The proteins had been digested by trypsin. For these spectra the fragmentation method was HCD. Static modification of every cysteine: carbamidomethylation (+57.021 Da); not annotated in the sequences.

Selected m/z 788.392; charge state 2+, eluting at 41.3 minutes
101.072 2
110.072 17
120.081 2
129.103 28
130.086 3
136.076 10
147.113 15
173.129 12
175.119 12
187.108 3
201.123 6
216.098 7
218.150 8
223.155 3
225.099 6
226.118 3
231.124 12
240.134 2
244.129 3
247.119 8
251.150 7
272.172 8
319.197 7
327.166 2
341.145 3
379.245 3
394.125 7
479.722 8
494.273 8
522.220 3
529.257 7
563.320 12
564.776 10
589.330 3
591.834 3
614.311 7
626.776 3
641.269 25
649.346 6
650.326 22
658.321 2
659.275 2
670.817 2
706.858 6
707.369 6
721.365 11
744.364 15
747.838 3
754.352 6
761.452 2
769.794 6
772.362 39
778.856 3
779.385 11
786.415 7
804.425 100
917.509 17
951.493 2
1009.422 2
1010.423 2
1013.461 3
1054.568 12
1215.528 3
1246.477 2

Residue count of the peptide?
It has 14 residues.

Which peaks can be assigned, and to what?
147.113: y1, 218.150: y2, 319.197: y3, 563.320: y5, 707.369: y7, 804.425: y8, 917.509: y9, 1054.568: y10, 591.834: y11^2, 649.346: y12^2, 706.858: y13^2, 394.125: b3, 522.220: b4, 659.275: b5, 772.362: b6, 1013.461: b9, 129.103: y1-H2O, 130.086: y1-NH3, 201.123: y2-NH3, 786.415: y8-H2O, 641.269: b5-H2O, 754.352: b6-H2O, 670.817: b12-H2O^2, 744.364: a6, 779.385: parent-H2O^2, 223.155: internal HI-CO, 244.129: internal DK, 251.150: internal HI, 379.245: internal KHI, 494.273: internal DKHI, 110.072: imm. H, 120.081: imm. F, 136.076: imm. Y

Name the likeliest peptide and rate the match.
YN[Deamidated]DKHIPGSPFTAK, 99%

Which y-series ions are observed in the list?
y1, y2, y3, y5, y7, y8, y9, y10, y11, y12 and y13.